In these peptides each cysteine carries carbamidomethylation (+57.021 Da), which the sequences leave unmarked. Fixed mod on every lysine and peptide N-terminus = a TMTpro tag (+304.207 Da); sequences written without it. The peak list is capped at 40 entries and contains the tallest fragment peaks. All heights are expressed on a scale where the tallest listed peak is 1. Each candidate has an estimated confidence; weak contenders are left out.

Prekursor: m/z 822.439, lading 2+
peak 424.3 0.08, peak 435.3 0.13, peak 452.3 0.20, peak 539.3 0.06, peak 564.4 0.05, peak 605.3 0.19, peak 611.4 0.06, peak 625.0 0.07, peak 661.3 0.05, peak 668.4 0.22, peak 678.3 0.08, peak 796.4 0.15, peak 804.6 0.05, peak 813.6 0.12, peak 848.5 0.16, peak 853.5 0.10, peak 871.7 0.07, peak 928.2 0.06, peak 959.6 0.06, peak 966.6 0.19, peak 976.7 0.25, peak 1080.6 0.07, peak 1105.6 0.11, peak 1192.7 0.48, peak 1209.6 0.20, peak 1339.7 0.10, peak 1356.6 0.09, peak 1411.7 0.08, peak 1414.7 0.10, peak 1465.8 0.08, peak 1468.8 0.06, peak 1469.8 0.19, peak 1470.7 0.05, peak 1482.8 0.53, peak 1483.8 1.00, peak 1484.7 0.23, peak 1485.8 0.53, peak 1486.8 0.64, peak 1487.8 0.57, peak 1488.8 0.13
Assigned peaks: a1 (424.3) | y3 (435.3) | b1 (452.3) | b2 (539.3) | y4 (564.4) | y5-NH3 (661.3) | b3 (668.4) | y5 (678.3) | b4 (796.4) | precursor-H2O++ (813.6) | y7 (848.5) | b5 (853.5) | y8-NH3 (959.6) | b6 (966.6) | y8 (976.7) | b7 (1080.6) | y9 (1105.6) | y10 (1192.7) | b8 (1209.6) | b9-NH3 (1339.7) | b9 (1356.6) | b10 (1469.8) | b10 M+1 (1470.7)
What it could be:
#1 FSEQGINEFLR, 99%
Chemical formula: C68[13C]7H115N17[15N]2O22
Backbone bonds with an ion: 10 of 10
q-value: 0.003
Neutral mass: 1642.863 Da
Termini: one end was not made by the enzyme

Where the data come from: The sample under study is from Homo sapiens. Recorded for this sample: strain: HEK293T; material: cell lysate, soluble fraction after heating; treatment: thermal gradient 42-62 °C (PISA); fraction: 3. Digested with trypsin. How were the spectra acquired? On Orbitrap Eclipse, using CID. MS2 resolution: low (0.5 m/z tolerance).